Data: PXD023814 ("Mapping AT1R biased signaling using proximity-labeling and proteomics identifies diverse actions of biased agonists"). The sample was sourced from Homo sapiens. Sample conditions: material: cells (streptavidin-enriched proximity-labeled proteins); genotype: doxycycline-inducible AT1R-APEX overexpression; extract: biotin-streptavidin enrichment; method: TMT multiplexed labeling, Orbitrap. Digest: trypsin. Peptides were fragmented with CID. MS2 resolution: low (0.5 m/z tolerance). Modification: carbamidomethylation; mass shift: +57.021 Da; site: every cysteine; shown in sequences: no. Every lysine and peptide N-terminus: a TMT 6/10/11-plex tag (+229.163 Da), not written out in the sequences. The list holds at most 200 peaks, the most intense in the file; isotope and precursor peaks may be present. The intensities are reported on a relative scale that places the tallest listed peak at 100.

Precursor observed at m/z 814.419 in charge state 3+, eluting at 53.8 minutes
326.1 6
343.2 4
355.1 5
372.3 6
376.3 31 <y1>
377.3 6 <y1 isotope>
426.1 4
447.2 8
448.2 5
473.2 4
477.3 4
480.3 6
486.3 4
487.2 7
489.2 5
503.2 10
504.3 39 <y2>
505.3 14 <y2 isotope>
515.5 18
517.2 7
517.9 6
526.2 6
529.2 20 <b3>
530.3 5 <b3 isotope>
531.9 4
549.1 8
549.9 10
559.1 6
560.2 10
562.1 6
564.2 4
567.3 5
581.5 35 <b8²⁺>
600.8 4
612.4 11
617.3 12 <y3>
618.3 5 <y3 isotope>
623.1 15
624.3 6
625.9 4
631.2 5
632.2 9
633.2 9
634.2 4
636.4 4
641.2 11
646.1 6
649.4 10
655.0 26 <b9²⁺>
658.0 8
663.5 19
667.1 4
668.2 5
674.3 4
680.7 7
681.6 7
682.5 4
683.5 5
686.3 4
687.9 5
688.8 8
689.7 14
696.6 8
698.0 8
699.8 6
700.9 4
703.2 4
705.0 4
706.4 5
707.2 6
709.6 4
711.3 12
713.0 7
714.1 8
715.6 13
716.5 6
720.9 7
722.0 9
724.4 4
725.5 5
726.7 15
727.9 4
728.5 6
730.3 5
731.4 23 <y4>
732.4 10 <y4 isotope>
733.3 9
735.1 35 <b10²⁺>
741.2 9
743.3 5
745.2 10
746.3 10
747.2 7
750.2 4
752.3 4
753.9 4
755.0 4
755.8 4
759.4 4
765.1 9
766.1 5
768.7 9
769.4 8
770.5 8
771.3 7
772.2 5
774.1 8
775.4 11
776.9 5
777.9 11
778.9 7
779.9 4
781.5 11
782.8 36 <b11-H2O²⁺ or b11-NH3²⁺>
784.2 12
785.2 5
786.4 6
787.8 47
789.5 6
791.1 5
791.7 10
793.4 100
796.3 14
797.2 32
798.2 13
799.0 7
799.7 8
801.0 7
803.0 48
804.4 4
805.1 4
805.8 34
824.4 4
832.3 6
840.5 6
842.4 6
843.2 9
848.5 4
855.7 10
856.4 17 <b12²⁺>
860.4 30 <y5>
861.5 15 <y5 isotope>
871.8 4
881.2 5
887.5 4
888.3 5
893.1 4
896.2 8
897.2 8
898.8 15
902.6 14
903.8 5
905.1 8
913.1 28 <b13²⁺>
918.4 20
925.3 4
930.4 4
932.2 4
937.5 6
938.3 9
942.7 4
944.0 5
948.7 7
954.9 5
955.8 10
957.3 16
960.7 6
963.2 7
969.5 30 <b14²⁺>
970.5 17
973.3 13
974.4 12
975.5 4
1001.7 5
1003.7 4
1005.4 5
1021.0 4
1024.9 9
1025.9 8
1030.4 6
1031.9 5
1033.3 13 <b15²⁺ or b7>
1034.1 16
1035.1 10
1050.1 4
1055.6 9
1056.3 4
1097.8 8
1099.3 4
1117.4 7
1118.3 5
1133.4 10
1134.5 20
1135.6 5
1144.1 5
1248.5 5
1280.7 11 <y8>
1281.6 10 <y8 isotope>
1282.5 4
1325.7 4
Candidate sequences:
  AIDM(ox)YGHQFCIENLQK, 98%
Modified residues: oxidation on M4 | Formula: C102[13C]8H171N25[15N]2O31S2 | Calculated mass: 2440.2285 Da | Explained intensity: 23% | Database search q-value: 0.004 | Protein: Acetyl-CoA carboxylase 1 (ACACA, Q13085) | Position in protein: 1107-1122 | Taxon: Homo sapiens | Observed mass: 2440.235 Da | Order not shown by the fragments: A1-D3, M4-Q8